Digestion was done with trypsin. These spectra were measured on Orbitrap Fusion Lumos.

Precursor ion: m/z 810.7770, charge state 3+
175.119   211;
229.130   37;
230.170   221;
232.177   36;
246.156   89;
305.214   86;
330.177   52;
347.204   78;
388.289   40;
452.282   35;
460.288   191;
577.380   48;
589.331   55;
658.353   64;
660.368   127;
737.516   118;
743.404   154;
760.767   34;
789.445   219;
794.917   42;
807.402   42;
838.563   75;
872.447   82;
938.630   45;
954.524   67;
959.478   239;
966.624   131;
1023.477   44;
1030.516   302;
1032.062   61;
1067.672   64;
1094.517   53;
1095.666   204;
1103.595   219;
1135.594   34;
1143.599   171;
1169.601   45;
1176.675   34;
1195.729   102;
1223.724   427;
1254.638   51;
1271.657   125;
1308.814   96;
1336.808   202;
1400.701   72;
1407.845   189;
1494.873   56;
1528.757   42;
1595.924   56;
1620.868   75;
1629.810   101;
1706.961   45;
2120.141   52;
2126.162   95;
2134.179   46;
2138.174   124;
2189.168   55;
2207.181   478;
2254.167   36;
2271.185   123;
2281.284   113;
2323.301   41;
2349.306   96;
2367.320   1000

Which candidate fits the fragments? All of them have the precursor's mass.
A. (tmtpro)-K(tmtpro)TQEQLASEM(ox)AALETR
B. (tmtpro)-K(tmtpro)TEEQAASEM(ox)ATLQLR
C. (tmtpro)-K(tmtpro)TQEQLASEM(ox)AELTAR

Option C: (tmtpro)-K(tmtpro)TQEQLASEM(ox)AELTAR. Matched b and y ions by option: 14 for A, 4 for B and 17 for C.

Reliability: 0.99
Annotated peaks: 175.119 y1, 246.156 y2, 347.204 y3, 460.288 y4, 589.331 y5, 660.368 y6, 807.402 y7, 1023.477 y9, 1094.517 y10, 737.516 b1, 838.563 b2, 966.624 b3, 1095.666 b4, 1223.724 b5, 1336.808 b6, 1407.845 b7, 1494.873 b8, 229.130 y2-NH3, 330.177 y3-NH3, 743.404 y7-CH4SO, 872.447 y8-CH4SO, 959.478 y9-CH4SO, 1030.516 y10-CH4SO, 1143.599 y11-CH4SO, 1271.657 y12-CH4SO, 1400.701 y13-CH4SO, 1528.757 y14-CH4SO, 1629.810 y15-CH4SO, 1706.961 b10-CH4SO, 938.630 a3, 1067.672 a4, 1195.729 a5, 1308.814 a6, 789.445 parent-CH4SO+++, 305.214 whole tag